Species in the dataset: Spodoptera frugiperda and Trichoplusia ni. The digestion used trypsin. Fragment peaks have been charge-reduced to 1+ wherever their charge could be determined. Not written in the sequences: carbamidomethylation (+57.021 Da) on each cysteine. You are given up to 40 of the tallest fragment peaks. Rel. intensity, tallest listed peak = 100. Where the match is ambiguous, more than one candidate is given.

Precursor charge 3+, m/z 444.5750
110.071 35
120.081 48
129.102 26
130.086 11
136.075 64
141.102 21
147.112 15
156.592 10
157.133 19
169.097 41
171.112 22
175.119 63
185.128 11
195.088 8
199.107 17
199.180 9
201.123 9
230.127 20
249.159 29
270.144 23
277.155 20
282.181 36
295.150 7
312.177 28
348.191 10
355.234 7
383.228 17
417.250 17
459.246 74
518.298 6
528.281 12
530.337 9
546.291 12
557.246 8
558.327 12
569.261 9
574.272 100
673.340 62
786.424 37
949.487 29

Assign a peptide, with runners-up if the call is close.
TPALYLVDFHR (confidence 99%)

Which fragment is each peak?
H immonium (110.071) | F immonium (120.081) | Y immonium (136.075) | int PA-CO (141.102) | y2(2+) (156.592) | int AL-CO (157.133) | int PA (169.097) | a2 (171.112) | y1 (175.119) | int AL (185.128) | b2 (199.107) | y3(2+) (230.127) | int LY-CO (249.159) | b3 (270.144) | int LY (277.155) | int PAL (282.181) | y2-NH3 (295.150) | y2 (312.177) | int ALY (348.191) | a4 (355.234) | b4 (383.228) | y3 (459.246) | a5 (518.298) | b5-H2O (528.281) | b5 (546.291) | y4-NH3 (557.246) | int PALYL (558.327) | y4 (574.272) | y5 (673.340) | y6 (786.424) | y7 (949.487)

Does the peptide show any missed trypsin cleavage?
None were missed.